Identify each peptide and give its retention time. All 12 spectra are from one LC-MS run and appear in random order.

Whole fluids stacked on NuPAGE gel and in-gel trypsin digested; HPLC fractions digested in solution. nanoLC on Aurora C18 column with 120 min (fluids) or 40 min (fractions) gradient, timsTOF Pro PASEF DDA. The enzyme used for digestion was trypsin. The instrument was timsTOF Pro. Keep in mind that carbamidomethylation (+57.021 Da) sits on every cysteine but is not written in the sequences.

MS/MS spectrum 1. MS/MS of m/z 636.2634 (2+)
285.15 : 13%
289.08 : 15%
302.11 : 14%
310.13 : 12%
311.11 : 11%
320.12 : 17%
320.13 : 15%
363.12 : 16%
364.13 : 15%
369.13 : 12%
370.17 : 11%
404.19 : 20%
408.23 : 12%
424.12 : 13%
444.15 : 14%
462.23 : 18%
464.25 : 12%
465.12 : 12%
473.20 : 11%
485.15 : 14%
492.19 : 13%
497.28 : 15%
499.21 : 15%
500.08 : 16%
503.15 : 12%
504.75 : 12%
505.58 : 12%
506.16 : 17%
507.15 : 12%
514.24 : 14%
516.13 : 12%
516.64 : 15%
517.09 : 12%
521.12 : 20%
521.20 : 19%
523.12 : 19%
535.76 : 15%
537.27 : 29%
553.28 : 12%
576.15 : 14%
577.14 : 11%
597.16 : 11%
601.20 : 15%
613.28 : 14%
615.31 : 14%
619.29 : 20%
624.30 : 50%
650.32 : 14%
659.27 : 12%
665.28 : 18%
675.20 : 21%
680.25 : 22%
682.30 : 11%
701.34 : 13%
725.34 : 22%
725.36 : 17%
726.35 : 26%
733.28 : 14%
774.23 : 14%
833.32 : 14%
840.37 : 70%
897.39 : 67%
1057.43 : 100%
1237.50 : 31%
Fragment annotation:
mz,ion
537.27,y5
624.30,y6
725.34,y7
840.37,y8
897.39,y9
1057.43,y10
462.23,y4-18
320.12,int(GDF)
Leading candidate: DVCGDTSGDFAK
Confidence: 0.99
Elution time: 24.8 minutes

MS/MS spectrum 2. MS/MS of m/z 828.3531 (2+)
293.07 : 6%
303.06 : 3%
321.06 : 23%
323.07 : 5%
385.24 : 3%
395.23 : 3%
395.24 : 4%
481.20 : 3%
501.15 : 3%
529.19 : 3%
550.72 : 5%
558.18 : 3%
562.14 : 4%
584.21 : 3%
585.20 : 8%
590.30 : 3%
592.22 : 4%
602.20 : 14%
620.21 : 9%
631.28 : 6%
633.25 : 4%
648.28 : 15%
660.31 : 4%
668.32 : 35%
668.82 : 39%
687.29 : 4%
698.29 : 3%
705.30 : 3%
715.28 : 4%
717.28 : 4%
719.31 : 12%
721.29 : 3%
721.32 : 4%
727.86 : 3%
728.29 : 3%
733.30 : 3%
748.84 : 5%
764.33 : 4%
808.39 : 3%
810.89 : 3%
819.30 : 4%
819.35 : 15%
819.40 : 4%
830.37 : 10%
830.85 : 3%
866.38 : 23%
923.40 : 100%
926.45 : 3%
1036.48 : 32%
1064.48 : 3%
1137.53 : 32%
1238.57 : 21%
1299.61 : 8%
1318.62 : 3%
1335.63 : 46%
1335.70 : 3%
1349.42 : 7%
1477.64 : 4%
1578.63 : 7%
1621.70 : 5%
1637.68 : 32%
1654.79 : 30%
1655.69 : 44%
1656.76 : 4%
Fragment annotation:
mz,ion
648.28,y5
719.31,y6
866.38,y7
923.40,y8
1036.48,y9
1137.53,y10
1238.57,y11
1335.63,y12
668.32,y12^2+
321.06,b2
620.21,b5
733.30,b6
1318.62,y12-17
1477.64,y13-18
303.06,b2-18
501.15,b4-18
602.20,b5-18
715.28,b6-18
293.07,a2
592.22,a5
705.30,a6
819.35,precursor-18^2+
1655.69,precursor
668.82,y12^2+ iso1
Leading candidate: CCPTTIGFACSEPR
Confidence: 0.99
Elution time: 42.7 minutes

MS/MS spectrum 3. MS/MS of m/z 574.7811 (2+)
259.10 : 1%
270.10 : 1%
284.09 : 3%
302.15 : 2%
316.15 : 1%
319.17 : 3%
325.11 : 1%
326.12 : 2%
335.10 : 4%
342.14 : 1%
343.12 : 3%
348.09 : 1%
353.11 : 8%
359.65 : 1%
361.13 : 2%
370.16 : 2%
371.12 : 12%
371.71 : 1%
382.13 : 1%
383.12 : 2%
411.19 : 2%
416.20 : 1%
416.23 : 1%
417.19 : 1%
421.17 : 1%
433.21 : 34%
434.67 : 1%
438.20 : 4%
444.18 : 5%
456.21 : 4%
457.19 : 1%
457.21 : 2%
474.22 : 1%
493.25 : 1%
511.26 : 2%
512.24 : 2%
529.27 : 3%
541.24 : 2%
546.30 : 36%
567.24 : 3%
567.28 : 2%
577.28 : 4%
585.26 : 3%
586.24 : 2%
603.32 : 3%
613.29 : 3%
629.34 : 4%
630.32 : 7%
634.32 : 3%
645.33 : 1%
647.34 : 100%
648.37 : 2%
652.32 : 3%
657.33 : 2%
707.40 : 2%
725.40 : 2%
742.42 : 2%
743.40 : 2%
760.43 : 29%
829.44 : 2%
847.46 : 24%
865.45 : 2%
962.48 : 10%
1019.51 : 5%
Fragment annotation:
mz,ion
319.17,y3
433.21,y4
546.30,y5
647.34,y6
760.43,y7
847.46,y8
962.48,y9
1019.51,y10
302.15,y3-17
529.27,y5-17
629.34,y6-18
630.32,y6-17
742.42,y7-18
743.40,y7-17
371.71,y7-18^2+
829.44,y8-18
284.09,b3-18
371.12,b4-18
259.10,int(NSG)
316.15,int(DSL)
Leading candidate: EGDSLTINSGR
Confidence: 0.95
Elution time: 21.1 minutes

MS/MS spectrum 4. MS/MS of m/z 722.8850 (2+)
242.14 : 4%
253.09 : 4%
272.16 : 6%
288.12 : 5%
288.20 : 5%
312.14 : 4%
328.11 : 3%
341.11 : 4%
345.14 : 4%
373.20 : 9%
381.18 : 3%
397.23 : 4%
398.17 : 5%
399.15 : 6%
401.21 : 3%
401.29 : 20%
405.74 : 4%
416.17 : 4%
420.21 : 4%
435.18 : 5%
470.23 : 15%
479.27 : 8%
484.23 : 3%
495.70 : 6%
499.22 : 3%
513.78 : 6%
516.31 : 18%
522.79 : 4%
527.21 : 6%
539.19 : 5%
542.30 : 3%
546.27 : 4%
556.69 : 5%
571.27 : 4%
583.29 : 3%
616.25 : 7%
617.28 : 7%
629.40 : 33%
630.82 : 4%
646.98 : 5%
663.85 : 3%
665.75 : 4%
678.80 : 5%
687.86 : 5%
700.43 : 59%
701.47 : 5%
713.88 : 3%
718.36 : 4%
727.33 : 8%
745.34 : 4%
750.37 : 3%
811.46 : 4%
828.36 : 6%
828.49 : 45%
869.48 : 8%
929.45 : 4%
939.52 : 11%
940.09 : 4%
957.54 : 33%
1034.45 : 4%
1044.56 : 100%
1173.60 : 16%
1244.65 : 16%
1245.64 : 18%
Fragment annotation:
mz,ion
288.20,y2
401.29,y3
516.31,y4
629.40,y5
700.43,y6
828.49,y7
957.54,y8
479.27,y8^2+
1044.56,y9
522.79,y9^2+
1173.60,y10
1244.65,y11
272.16,b3
401.21,b4
617.28,b6
745.34,b7
929.45,b9
811.46,y7-17
405.74,y7-18^2+
939.52,y8-18
513.78,y9-18^2+
470.23,b5-18
727.33,b7-18
713.88,precursor-18^2+
345.14,int(SEQ)
416.17,int(SEQA)
Leading candidate: SLAESEQALDLIR
Confidence: 0.99
Elution time: 66.8 minutes

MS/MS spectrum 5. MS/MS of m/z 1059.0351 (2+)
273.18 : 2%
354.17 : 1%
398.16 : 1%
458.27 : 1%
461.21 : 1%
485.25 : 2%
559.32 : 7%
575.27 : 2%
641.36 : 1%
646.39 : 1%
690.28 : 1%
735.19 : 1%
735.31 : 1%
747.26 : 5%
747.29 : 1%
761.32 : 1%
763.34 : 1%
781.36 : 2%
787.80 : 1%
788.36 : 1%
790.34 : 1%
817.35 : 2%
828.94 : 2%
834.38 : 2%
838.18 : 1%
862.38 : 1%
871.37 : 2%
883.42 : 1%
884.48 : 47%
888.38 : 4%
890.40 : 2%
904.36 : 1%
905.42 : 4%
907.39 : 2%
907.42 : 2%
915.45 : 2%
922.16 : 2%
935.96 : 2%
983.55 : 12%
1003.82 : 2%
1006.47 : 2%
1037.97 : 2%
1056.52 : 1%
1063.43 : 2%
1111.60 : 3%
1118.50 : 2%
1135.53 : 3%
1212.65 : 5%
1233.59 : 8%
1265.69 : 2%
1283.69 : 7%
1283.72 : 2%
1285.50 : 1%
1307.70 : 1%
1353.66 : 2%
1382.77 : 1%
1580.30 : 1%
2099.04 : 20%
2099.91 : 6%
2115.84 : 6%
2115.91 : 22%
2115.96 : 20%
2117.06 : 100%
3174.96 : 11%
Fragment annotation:
mz,ion
458.27,y4
559.32,y5
884.48,y8
983.55,y9
1111.60,y10
1212.65,y11
1283.69,y12
1382.77,y13
935.96,y17^2+
575.27,b5
735.31,b6
834.38,b7
905.42,b8
1006.47,b9
1233.59,b11
641.36,y6-17
1265.69,y12-18
817.35,b7-17
888.38,b8-17
2117.06,precursor
Leading candidate: VFVDNCVATQVPEVTSVPR
Confidence: 0.99
Elution time: 68.6 minutes

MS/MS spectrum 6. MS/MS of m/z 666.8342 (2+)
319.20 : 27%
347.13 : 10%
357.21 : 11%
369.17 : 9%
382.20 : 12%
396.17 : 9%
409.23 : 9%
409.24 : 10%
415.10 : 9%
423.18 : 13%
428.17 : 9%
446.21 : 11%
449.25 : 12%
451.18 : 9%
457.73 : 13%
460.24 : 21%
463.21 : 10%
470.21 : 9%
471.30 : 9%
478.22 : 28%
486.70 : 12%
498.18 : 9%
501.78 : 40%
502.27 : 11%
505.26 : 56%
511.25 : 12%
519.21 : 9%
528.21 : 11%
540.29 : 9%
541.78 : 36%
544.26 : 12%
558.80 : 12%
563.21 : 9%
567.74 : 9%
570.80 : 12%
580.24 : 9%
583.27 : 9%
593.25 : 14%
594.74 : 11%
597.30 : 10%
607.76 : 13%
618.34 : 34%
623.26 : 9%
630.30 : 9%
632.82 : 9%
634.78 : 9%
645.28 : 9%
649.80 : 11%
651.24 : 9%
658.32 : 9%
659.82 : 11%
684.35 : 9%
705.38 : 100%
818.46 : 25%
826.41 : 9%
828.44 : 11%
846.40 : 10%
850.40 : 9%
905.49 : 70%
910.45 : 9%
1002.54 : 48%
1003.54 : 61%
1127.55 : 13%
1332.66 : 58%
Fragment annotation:
mz,ion
319.20,y3
505.26,y5
618.34,y6
705.38,y7
818.46,y8
905.49,y9
1002.54,y10
501.78,y10^2+
558.80,y11^2+
428.17,b4
498.18,b5-17
658.32,precursor-17^2+
1332.66,precursor
Leading candidate: SENPSLSIGETAK
Confidence: 0.99
Elution time: 32.2 minutes

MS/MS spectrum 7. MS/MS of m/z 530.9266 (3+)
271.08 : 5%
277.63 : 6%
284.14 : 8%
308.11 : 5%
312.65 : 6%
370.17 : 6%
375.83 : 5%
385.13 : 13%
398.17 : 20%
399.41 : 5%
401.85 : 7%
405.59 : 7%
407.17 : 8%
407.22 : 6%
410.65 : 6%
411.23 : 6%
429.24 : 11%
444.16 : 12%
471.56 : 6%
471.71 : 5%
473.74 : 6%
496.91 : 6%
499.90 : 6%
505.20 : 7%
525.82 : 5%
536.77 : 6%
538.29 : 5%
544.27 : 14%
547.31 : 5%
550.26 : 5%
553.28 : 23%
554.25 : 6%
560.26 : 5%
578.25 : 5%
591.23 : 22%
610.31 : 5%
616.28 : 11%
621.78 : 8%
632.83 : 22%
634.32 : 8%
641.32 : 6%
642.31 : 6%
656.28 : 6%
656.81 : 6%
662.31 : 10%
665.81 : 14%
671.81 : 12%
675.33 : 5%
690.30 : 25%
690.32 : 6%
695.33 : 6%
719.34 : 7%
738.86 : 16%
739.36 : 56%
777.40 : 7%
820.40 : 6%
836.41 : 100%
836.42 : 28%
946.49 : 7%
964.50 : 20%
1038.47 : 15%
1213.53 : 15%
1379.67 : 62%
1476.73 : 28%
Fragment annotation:
mz,ion
553.28,y4
739.36,y5
836.42,y6
964.50,y7
632.83,y10^2+
1379.67,y11
1476.73,y12
738.86,y12^2+
538.29,y8-17^2+
385.13,int(PDGD)
407.17,int(CFV)
429.24,int(GDKK)
591.23,int(PWCF)
641.32,int(PDGDKK)
Leading candidate: NPDGDKKPWCFVK
Confidence: 0.99
Elution time: 31.0 minutes

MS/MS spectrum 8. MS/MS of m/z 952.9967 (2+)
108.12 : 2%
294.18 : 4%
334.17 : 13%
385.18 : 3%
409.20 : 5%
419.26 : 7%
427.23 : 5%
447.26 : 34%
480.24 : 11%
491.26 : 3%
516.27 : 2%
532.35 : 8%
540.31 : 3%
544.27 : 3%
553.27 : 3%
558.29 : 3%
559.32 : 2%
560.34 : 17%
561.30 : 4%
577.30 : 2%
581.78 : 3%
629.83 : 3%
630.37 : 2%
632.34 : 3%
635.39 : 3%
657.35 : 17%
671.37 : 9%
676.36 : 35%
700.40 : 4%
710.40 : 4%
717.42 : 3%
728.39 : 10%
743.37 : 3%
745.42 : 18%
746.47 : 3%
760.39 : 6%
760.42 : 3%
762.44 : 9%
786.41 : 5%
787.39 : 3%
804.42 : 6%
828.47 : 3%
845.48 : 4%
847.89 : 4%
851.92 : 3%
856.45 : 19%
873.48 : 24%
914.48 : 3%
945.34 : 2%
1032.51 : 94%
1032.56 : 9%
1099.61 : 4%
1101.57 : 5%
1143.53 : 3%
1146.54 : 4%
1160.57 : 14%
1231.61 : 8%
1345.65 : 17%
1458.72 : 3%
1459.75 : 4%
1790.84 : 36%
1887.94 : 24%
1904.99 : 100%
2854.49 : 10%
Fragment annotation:
mz,ion
294.18,y2
409.20,y3
480.24,y4
676.36,y6
804.42,y7
1032.51,y9
1160.57,y10
1231.61,y11
1345.65,y12
1458.72,y13
786.41,y14^2+
334.17,b3
447.26,b4
560.34,b5
745.42,b7
873.48,b8
1101.57,b10
561.30,y5-18
787.39,y7-17
1143.53,y10-17
657.35,b6-17
728.39,b7-17
856.45,b8-17
419.26,a4
532.35,a5
717.42,a7
845.48,a8
1904.99,precursor
427.23,int(INAQ)
553.27,int(PMQPV)
Leading candidate: YGLLINAQPMQPVADFK
Confidence: 0.99
Elution time: 79.5 minutes

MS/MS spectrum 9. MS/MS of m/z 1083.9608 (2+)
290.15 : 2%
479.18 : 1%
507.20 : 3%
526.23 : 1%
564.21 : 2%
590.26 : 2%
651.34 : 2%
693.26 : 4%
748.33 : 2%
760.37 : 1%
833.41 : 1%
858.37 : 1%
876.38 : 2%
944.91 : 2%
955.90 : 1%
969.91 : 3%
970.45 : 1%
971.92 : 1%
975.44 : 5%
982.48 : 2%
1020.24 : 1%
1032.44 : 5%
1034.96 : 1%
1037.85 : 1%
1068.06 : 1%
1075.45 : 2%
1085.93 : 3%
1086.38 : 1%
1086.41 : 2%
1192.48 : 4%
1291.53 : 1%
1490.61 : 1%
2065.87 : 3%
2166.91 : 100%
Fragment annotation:
mz,ion
290.15,y2
507.20,y4
564.21,y5
693.26,y6
1032.44,y9
1192.48,y10
1291.53,y11
1490.61,y13
2065.87,y18
590.26,b5
748.33,b7
876.38,b8
975.44,b9
858.37,b8-18
1075.45,precursor-17^2+
2166.91,precursor
Leading candidate: TQSCISAQVCPLEEGCGDR
Confidence: 0.99
Elution time: 46.4 minutes

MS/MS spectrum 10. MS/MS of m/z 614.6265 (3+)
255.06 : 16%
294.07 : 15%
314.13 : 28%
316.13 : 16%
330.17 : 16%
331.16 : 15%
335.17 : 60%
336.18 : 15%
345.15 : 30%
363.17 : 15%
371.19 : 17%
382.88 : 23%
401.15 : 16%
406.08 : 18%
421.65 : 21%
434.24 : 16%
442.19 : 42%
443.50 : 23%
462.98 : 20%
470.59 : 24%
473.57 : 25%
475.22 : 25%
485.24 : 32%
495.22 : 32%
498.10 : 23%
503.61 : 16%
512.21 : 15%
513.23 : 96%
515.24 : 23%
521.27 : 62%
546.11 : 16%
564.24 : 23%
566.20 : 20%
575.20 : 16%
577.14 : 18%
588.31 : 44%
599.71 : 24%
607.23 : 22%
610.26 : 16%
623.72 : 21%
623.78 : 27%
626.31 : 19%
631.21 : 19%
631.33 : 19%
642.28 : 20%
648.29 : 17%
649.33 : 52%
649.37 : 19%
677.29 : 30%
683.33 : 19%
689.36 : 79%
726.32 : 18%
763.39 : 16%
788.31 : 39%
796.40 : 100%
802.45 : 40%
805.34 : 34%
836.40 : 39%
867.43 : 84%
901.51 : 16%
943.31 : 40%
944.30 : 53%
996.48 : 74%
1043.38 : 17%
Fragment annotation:
mz,ion
335.17,y3
434.24,y4
521.27,y5
649.33,y6
796.40,y7
867.43,y8
996.48,y9
683.33,b7
314.13,int(PTD)
442.19,int(PTDQ)
513.23,int(PTDQA)
Leading candidate: AVPTDQAYEAFQSVGMK
Confidence: 0.99
Elution time: 69.1 minutes

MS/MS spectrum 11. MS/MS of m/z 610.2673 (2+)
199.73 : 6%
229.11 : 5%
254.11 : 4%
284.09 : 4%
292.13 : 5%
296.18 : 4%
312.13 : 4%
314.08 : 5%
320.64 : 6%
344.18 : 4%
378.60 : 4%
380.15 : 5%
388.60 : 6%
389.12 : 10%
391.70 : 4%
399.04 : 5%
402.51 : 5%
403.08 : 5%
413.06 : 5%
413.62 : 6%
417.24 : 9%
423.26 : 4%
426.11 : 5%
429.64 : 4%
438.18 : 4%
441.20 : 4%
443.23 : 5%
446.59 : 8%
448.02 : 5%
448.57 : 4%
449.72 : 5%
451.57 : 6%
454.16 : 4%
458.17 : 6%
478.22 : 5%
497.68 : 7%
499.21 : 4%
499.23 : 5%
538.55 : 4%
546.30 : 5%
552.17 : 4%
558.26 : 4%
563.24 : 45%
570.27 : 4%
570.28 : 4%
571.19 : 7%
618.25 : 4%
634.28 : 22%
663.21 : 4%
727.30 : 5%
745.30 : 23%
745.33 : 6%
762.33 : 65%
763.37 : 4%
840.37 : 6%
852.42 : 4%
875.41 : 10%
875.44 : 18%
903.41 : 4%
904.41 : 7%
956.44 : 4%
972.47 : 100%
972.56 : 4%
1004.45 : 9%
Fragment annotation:
mz,ion
563.24,y5
634.28,y6
762.33,y7
875.41,y8
972.47,y9
745.30,y7-17
478.22,y9-17^2+
389.12,int(GCGN)
Leading candidate: SCPLQAGCGNR
Confidence: 0.99
Elution time: 8.1 minutes

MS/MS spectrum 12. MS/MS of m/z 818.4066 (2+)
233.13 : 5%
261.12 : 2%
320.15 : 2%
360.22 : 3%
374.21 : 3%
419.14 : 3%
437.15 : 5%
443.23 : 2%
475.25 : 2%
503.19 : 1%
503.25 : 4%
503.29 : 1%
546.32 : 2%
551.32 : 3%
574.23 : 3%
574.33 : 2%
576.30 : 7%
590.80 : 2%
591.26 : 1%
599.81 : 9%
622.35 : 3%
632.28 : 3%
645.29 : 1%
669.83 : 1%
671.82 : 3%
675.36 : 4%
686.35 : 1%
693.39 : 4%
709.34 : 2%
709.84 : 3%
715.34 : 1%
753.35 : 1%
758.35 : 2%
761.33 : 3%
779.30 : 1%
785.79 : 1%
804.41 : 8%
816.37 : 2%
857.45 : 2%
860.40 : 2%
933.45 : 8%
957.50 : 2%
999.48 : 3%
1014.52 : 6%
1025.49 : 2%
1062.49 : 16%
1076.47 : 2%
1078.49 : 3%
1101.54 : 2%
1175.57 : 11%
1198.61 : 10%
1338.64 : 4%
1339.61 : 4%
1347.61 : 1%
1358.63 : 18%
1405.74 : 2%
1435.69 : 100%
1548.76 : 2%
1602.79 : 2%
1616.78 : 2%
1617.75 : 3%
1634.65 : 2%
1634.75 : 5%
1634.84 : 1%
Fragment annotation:
mz,ion
360.22,y3
475.25,y4
576.30,y5
675.36,y6
804.41,y7
933.45,y8
1062.49,y9
1175.57,y10
1338.64,y11
669.83,y11^2+
1435.69,y12
1548.76,y13
574.33,b5
709.34,y12-18^2+
709.84,y12-17^2+
443.23,b4-18
546.32,a5
233.13,int(PY-28)
261.12,int(PY)
374.21,int(LPY)
503.25,int(PYLE)
761.33,int(PYLEEE)
Leading candidate: SLPYLEEEVTDVNK
Confidence: 0.99
Probable co-eluting peptide: EFCPSGTYAAGFSLK/2 at m/z 817.88, with b3 437.15, y5 551.32, y6 622.35, y7 693.39, b7 779.30, y9 957.50, y10 1014.52, y12 1198.61, y13 1358.63
Elution time: 65.2 minutes